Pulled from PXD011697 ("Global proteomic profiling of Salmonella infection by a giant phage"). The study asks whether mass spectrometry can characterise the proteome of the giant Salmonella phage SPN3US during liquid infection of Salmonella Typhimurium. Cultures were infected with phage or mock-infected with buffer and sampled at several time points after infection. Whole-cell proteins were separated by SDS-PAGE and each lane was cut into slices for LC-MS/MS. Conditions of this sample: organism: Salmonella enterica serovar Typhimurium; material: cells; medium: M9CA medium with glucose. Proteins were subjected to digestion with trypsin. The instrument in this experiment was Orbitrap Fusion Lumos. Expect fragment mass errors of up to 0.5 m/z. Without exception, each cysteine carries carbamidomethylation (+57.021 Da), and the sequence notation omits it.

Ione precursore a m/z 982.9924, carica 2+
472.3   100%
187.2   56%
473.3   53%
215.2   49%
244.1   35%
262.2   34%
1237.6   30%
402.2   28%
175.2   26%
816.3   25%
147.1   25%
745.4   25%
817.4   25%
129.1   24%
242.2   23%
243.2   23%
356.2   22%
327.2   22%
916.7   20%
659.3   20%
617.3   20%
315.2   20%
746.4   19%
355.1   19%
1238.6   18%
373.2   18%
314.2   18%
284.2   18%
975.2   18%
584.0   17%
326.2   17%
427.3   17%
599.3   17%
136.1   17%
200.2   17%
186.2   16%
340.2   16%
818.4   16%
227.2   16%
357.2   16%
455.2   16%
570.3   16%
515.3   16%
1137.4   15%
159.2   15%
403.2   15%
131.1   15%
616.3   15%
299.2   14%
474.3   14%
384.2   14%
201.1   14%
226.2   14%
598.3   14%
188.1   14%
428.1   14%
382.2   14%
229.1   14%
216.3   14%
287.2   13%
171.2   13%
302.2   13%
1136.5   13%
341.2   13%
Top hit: TLSAQDITGYVASGEPLDK, confident
Elemental formula: C85H137N21O32; Precursor error: -1.8 ppm; Share of listed intensity explained: 38%; Backbone bonds with an ion: 9 of 18; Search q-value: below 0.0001; Residues the ladder does not order: T1-L2, Q5-D6, I7-V11, S13-E15, P16-L17
Fragment ions: 129.1 y1-H2O; 136.1 imm Y; 147.1 y1; 187.2 a2; 215.2 b2; 244.1 y2-H2O; 262.2 y2; 284.2 b3-H2O; 302.2 b3; 355.1 b4-H2O; 373.2 b4; 455.2 y4-NH3; 472.3 y4; 598.3 b6-H2O; 599.3 b6-NH3; 616.3 b6; 745.4 y7; 816.3 y8